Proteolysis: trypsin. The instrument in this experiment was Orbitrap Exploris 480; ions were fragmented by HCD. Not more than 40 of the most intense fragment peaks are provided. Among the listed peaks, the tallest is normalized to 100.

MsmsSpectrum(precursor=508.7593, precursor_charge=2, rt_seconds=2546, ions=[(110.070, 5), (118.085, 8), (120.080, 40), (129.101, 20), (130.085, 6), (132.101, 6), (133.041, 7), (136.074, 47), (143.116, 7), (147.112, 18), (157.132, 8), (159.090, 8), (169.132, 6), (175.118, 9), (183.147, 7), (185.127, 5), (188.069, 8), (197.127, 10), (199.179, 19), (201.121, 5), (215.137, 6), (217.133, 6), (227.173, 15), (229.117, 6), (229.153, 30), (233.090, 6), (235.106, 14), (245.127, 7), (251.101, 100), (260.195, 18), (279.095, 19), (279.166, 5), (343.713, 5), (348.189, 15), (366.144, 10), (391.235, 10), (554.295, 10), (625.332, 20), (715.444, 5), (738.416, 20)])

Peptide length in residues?
Peptide length = 8 residues.

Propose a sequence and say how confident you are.
DYLAYMLK
Confidence: 99%

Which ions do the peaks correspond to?
- 129.101: y1-H2O
- 130.085: y1-NH3
- 136.074: Y immonium
- 147.112: y1
- 157.132: int(LA-CO)
- 185.127: int(LA)
- 217.133: int(ML-CO)
- 235.106: int(AY)
- 245.127: int(ML)
- 251.101: a2
- 260.195: y2
- 279.095: b2
- 348.189: int(YLA)
- 366.144: int(AYM)
- 391.235: y3
- 554.295: y4
- 625.332: y5
- 738.416: y6

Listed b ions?
b2.